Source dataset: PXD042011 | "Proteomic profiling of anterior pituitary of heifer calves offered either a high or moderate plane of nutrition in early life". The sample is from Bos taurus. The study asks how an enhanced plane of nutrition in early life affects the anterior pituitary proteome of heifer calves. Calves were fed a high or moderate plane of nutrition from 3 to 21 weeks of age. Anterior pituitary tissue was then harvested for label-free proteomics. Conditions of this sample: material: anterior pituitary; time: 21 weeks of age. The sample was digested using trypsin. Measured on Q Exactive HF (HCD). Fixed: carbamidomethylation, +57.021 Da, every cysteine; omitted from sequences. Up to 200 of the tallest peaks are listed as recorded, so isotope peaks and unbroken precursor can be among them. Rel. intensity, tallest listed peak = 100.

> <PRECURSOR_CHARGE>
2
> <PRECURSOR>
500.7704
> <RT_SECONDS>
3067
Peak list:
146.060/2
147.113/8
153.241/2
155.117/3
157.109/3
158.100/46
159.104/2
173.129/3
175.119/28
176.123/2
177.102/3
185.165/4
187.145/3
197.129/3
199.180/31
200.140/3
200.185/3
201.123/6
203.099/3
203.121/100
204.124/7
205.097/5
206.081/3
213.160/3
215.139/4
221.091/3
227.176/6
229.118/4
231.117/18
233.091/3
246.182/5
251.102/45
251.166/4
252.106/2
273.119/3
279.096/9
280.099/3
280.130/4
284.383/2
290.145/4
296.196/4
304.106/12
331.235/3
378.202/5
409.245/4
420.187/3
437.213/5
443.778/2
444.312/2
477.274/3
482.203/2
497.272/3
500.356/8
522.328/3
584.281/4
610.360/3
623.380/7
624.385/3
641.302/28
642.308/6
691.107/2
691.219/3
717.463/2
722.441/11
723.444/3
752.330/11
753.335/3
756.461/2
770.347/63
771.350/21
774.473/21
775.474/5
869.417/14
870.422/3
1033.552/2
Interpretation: DYVTLYVK - high
Molecular formula: C48H73N9O14
Calculated monoisotopic mass: 999.5277 Da
Precursor mass error: -1.4 ppm
Intensity explained: 15%
Bond coverage: 6 of 7
Peak assignments: 147.113 = y1, 246.182 = y2, 251.102 = a2, 252.106 = a2 M+1, 279.096 = b2, 280.099 = b2 M+1, 409.245 = y3, 522.328 = y4, 623.380 = y5, 624.385 = y5 M+1, 722.441 = y6, 723.444 = y6 M+1